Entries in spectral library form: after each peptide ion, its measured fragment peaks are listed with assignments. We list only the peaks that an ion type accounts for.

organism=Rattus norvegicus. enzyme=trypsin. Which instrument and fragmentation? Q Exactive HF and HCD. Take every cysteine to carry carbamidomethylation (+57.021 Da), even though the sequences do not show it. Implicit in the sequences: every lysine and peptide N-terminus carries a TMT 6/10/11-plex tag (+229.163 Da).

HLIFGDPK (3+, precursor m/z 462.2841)
pk 110.072 8 imm. H
pk 120.081 72 imm. F
pk 205.097 6 internal FG
pk 230.171 33 intact tag
pk 237.168 26 y2++
pk 320.124 10 internal FGD
pk 339.236 4 a1
pk 367.230 44 b1
pk 376.276 56 y1
pk 452.321 4 a2
pk 473.330 100 y2
pk 480.314 67 b2
pk 570.346 7 y3-H2O
pk 588.358 4 y3
pk 593.399 28 b3
pk 645.377 12 y4
pk 792.446 6 y5
Probability: 0.99

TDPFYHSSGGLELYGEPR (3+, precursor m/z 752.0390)
pk 110.072 100 imm. H
pk 120.081 12 imm. F
pk 136.076 31 imm. Y
pk 175.120 10 y1
pk 225.098 8 internal HS
pk 230.171 19 intact tag
pk 255.145 9 y2-NH3
pk 272.172 48 y2
pk 446.246 72 b2
pk 458.236 9 y4
pk 495.746 13 b6++
pk 539.266 8 b7++
pk 543.300 9 b3
pk 621.298 8 y5
pk 639.796 8 b10++
pk 690.368 35 b4
pk 701.348 9 y13++
pk 734.378 96 y6
pk 760.869 11 b12++
pk 825.434 19 a5
pk 853.431 55 b5
pk 863.426 12 y7
pk 1033.533 9 y9
pk 1090.551 17 y10
pk 1177.588 30 y11
pk 1264.620 44 y12
Probability: 0.99

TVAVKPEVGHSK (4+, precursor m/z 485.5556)
pk 110.072 95 imm. H
pk 167.093 8 internal GH-CO
pk 195.088 8 internal GH
pk 227.102 11 internal PE
pk 230.171 39 intact tag
pk 291.681 16 y3-H2O++
pk 300.687 31 y3++
pk 320.192 6 y4-H2O++
pk 329.196 11 y4++
pk 376.276 39 y1
pk 378.732 8 y5++
pk 463.309 100 y2
pk 479.329 58 b5++
pk 481.051 24 precursor-H2O++++
pk 481.302 12 precursor-NH3++++
pk 491.781 9 y7++
pk 501.328 11 b3
pk 592.378 58 b7++
pk 600.369 11 y3
pk 641.913 26 b8++
pk 657.388 19 y4
pk 670.423 82 b9++
Probability: 0.99